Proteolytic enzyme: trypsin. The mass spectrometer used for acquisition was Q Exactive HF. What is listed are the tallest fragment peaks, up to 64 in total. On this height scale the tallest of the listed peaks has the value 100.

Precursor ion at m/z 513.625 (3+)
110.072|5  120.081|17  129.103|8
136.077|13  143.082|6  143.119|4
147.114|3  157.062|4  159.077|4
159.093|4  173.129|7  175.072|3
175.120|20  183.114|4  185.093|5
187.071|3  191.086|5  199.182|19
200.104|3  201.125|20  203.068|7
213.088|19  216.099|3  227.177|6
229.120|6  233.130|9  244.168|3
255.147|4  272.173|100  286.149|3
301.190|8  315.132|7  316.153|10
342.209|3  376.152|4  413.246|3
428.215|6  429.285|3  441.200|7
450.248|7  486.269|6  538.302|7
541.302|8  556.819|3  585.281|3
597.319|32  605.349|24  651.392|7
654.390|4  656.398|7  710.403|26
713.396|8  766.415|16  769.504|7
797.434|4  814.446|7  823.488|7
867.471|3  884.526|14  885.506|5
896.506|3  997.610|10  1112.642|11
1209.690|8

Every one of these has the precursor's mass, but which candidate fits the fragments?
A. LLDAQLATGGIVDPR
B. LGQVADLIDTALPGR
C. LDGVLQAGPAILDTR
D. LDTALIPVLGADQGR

LLDAQLATGGIVDPR, labeled A. Per candidate, the matched b and y ions number 10 for A, 2 for B, 3 for C and 6 for D.

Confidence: confident, 99%
Assigned peaks: y1 +R at 175.120, y2 +P at 272.173, y4 +VD at 486.269, y7 +GGI at 713.396, y8 +T at 814.446, b2 +LL at 227.177, b3 +D at 342.209, b4 +A at 413.246, b5 +Q at 541.302, b6 +L at 654.390, y2-NH3 at 255.147, y9-H2O at 867.471, a2 at 199.182, int TGG at 216.099, int DAQ at 315.132, int LDAQ at 428.215